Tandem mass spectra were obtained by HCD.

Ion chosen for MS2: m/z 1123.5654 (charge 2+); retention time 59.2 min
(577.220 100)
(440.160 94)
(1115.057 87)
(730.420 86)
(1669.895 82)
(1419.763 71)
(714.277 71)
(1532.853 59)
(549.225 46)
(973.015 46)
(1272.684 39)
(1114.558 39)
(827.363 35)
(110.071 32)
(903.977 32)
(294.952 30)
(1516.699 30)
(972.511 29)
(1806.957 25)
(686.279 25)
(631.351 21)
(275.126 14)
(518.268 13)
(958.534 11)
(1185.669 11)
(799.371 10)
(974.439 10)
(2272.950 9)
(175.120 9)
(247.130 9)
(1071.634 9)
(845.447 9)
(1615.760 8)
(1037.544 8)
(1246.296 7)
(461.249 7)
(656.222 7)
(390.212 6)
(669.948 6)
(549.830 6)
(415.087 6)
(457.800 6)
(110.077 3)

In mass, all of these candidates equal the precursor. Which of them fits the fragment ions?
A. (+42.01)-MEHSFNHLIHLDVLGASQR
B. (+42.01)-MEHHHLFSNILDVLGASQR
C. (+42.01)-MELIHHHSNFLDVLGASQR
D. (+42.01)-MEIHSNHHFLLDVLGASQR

Option B: (+42.01)-MEHHHLFSNILDVLGASQR.

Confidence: 0.99
Fragment annotation:
175.120  y1
390.212  y3
461.249  y4
518.268  y5
631.351  y6
730.420  y7
845.447  y8
958.534  y9
1185.669  y11
1272.684  y12
1419.763  y13
1532.853  y14
1669.895  y15
1806.957  y16
903.977  y16++
972.511  y17++
440.160  b3
577.220  b4
714.277  b5
827.363  b6
974.439  b7
1516.699  b12
1615.760  b13
799.371  b13-H2O++
549.225  a4
686.279  a5
1114.558  precursor-H2O++
1115.057  precursor-NH3++
247.130  internal-HH-CO
275.126  internal-HH
110.071  immonium H
973.015  y17++ isotope